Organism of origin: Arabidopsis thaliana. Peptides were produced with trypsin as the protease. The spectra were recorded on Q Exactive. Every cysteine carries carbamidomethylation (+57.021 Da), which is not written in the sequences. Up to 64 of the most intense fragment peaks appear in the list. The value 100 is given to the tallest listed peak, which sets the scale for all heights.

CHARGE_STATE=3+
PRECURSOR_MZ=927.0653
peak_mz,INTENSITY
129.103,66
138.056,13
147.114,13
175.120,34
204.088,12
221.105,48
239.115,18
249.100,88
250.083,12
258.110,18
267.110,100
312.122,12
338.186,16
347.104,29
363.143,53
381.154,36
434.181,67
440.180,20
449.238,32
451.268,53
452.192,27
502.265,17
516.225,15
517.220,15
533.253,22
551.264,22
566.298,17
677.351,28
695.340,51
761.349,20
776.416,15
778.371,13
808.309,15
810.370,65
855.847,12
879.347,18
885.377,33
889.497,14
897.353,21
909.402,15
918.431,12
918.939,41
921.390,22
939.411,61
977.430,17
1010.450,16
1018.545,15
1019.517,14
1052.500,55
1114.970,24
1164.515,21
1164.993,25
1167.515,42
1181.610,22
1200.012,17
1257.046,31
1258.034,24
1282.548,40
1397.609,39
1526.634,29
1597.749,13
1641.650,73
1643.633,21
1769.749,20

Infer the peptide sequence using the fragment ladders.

With a charge of 3+, the precursor at m/z 927.0653 amounts to 2778.174 Da as a neutral molecule.

y fragments, read from the C-terminus, starting with one water and one proton (19.018):
y1 175.120: +156.102 = R
y2 338.186: +163.066 = Y
y3 451.268: +113.082 = L/I
y4 566.298: +115.030 = D
y5 695.340: +129.042 = E
y6 810.370: +115.030 = D
y7 939.411: +129.041 = E
y8 1052.500: +113.089 = L/I
y9 1167.515: +115.015 = D
y10 1282.548: +115.033 = D
y12 1526.634: +244.086 = a gap that fits D + E, or M(+15.99) + P (order open)
y13 1641.650: +115.016 = D
y14 1769.749: +128.099 = K
Step from the final y ion to the whole peptide (MH+): 1009.43 = a stretch that the mass alone does not identify

b ladder as read from the N-terminus, with a proton (1.007) as the base:
b2 267.110: +266.103 = a gap that fits E + H (order open)
b3 381.154: +114.044 = N
b4 452.192: +71.038 = A
b5 551.264: +99.072 = V
b(n) 897.353: +346.089 = a stretch that the mass alone does not identify
b(n) 1010.450: +113.097 = L/I

The steps fix <gap 266.103>NAV<gap 346.089>LKD<gap 244.086>DDLEDEDLYR, where a mass stands for residues that they leave open. Read L as L or I.

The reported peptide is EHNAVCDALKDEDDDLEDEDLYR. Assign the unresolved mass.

266.103 = EH (calculated 266.102)
346.089 = C(+57.02)DA (calculated 346.095)
244.086 = ED (calculated 244.070)
Calculated mass 2778.156 Da; observed 2778.174 Da.

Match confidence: 0.99
Peak annotations:
y1 175.120
a2 239.115
b2-H2O 249.100
b2 267.110
y2 338.186
int(CDA) 347.104
b3-H2O 363.143
b3 381.154
b4-H2O 434.181
b8-H2O(2+) 440.180
y3 451.268
b4 452.192
b5-H2O 533.253
b5 551.264
y4 566.298
y5 695.340
b7-H2O 808.309
y6 810.370
b15-NH3(2+) 855.847
b8-H2O 879.347
y14(2+) 885.377
b8 897.353
p-NH3(3+) 921.390
y7 939.411
y16(2+) 977.430
b9 1010.450
y8 1052.500
y18(2+) 1114.970
y19(2+) 1164.515
y9 1167.515
y20(2+) 1200.012
y21(2+) 1257.046
y10 1282.548
y12 1526.634
y13 1641.650
y14 1769.749